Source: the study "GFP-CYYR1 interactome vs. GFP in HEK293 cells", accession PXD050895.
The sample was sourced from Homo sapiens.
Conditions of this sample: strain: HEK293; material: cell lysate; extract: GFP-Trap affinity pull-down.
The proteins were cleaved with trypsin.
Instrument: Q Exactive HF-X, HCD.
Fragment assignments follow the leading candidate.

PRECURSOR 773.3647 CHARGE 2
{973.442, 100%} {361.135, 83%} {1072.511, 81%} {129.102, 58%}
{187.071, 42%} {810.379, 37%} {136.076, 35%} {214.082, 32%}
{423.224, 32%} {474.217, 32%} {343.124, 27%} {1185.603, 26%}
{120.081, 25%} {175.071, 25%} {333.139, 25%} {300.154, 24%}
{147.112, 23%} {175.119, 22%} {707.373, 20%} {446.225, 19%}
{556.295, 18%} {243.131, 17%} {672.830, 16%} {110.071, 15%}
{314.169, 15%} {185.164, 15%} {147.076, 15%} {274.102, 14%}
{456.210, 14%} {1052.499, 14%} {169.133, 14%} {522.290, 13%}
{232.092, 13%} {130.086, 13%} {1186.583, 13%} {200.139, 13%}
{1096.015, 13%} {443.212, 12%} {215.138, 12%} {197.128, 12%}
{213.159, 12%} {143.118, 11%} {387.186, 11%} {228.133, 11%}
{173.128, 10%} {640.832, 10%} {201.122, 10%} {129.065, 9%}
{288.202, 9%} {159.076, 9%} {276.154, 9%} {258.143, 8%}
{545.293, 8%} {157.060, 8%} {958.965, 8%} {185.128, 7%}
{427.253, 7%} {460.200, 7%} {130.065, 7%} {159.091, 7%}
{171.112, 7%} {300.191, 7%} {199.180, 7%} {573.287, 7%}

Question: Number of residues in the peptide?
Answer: 14 residues long.

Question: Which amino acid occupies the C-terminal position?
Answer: Lysine, i.e. K.

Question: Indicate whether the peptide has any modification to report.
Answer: No.

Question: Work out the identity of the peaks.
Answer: y1 at 147.112, y2 at 276.154, y3 at 423.224, y4 at 522.290, y6 at 707.373, y7 at 810.379, y8 at 973.442, y9 at 1072.511, y10 at 1185.603, b2 at 175.071, b3 at 232.092, b4 at 361.135, b5 at 474.217, b6 at 573.287, y1-H2O at 129.102, y1-NH3 at 130.086, y2-H2O at 258.143, b2-H2O at 157.060, b3-H2O at 214.082, b4-H2O at 343.124, b5-H2O at 456.210, a2 at 147.076, a4 at 333.139, a5 at 446.225, a6 at 545.293, int(GE-CO) at 159.076, int(IV-CO) at 185.164, int(GE) at 187.071, int(QV-CO) at 200.139, int(IV) at 213.159, int(QV) at 228.133, int(SGE) at 274.102, int(GEI) at 300.154, int(SGEI) at 387.186, Imm-F at 120.081, Imm-Y at 136.076

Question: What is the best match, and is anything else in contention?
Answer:
1) SSGEIVYCGQVFEK - 0.99

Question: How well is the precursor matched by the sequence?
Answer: Taking 773.3663 as the calculated m/z, the error equals -2.1 ppm.